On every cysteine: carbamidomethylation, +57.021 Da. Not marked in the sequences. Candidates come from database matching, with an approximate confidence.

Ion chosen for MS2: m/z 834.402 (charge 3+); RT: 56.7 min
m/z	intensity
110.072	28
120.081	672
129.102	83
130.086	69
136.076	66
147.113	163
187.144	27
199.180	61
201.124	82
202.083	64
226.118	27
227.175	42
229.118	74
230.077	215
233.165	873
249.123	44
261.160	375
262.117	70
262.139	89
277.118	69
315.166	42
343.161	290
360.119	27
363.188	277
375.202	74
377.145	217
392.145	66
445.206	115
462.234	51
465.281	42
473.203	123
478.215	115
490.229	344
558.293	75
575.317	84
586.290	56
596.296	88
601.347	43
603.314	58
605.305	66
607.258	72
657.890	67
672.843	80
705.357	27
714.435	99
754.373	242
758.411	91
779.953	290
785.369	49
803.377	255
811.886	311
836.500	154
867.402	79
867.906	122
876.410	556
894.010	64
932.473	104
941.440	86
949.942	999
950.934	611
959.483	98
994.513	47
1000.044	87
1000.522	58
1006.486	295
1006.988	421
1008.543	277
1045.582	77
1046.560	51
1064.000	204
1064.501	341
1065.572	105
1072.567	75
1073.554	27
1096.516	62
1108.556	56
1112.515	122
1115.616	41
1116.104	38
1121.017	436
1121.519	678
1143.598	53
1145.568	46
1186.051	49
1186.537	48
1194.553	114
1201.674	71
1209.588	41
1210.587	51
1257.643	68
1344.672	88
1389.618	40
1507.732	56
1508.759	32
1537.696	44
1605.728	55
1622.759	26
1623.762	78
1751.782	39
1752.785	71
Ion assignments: y(1) +K (147.113), y(2) +D (262.139), y(3) +T (363.188), y(4) +D (478.215), y(5) +E (607.258), y(7) +PV (803.377), y(8) +R (959.483), y(9) +L (1072.567), y(10) +A (1143.598), y(11) +N (1257.643), y(12) +S (1344.672), y(12)^2 (672.843), y(13) +Y (1507.732), y(13)^2 (754.373), y(14) +D (1622.759), y(14)^2 (811.886), y(15)^2 +E (876.410), y(16)^2 +F (949.942), y(17)^2 +L (1006.486), y(18)^2 +D (1064.000), y(19)^2 +N (1121.017), y(20)^2 +F (1194.553), b(2) +LF (261.160), b(3) +N (375.202), b(4) +D (490.229), b(5) +L (603.314), y(1)-H2O (129.102), y(1)-NH3 (130.086), y(7)-H2O (785.369), y(14)-NH3 (1605.728), y(15)-H2O^2 (867.402), y(19)-NH3^2 (1112.515), y(20)-NH3^2 (1186.051), b(4)-NH3 (473.203), b(5)-NH3 (586.290), a(2) (233.165), a(4) (462.234), a(5) (575.317), internal-DL-CO (201.124), internal-SN (202.083), internal-DL (229.118), internal-ND (230.077), internal-FE-CO (249.123), internal-FN (262.117), internal-FE (277.118), internal-NDL (343.161), internal-FND (377.145), internal-FED (392.145), F immonium (120.081), Y immonium (136.076), y(15)-H2O^2 M+1 (867.906), y(17)^2 M+1 (1006.988), y(18)^2 M+1 (1064.501), y(19)^2 M+1 (1121.519)
ID: LFNDLFEDYSNALRPVEDTDK
Conf.: confident
Mods: none
Formula: C111H165N27O39
Matched intensity: 74%
Source protein: Neuronal acetylcholine receptor subunit alpha-9 (CHRNA9, Q9UGM1)
Position in protein: 34-54
Measured neutral mass: 2500.184 Da

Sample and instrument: Sample species: Homo sapiens. The peptides come from proteins digested with trypsin. Fragmentation method: HCD.